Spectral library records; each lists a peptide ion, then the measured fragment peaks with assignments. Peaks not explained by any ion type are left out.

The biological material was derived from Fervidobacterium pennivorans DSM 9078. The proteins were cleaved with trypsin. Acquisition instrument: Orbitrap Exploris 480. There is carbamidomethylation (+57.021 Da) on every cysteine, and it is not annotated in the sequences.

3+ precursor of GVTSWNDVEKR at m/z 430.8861
129.102(100) a2
157.097(16) b2
159.092(23) imm(W)
161.092(8) int TS-28
171.076(7) int TS-18
175.119(12) y1
189.087(8) int TS
303.214(8) y2
465.230(6) y7-17^2
473.742(7) y7^2
517.254(7) y8^2
646.351(10) y5
743.364(5) y6-17
760.395(25) y6
946.471(9) y7
How sure: 0.99

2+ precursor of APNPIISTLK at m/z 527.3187
129.102(38) y1-18
130.086(14) y1-17
141.102(41) a2
147.113(25) y1
169.097(24) b2
386.253(13) y7^2
448.275(22) y4
491.801(12) y9^2
561.362(25) y5
674.446(11) y6
771.496(100) y7
885.540(27) y8
How sure: 0.99